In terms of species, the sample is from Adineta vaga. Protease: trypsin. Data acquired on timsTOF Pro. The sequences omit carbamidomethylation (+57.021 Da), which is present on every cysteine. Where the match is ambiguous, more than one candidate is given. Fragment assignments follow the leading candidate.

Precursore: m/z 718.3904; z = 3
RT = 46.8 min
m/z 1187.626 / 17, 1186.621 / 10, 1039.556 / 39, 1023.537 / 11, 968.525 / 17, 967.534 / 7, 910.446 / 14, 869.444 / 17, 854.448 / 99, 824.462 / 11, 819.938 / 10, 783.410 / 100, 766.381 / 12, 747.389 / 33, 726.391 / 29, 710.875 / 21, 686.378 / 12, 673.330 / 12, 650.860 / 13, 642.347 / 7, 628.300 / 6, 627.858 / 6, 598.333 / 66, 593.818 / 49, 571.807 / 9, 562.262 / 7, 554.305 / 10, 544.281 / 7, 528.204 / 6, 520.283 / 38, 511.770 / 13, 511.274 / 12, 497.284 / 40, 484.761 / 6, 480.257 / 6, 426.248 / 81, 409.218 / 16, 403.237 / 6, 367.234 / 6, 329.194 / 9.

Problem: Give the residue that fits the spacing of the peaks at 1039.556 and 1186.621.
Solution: The separation is 147.065, consistent with phenylalanine (F) at residue mass 147.068.

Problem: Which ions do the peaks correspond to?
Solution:
y3 329.19
PVVA internal 367.23
AFIA internal 403.24
y4-NH3 409.22
y4 426.25
y5-NH3 480.26
b10 2+ 484.76
y5 497.28
b11-H2O 2+ 511.27
b11-NH3 2+ 511.77
b11 2+ 520.28
b6-NH3 528.20
b12 2+ 593.82
y6 598.33
b7 673.33
y7 726.39
y8-NH3 766.38
y8 783.41
b17-H2O 2+ 819.94
y9 854.45
b9 869.44
y10 967.53
b10 968.53
b11 1039.56
b12 1186.62

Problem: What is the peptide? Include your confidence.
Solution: {"NTGSNAKPVVAFIAGQTAPPGR": 0.99}

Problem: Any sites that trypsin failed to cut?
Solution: It has none.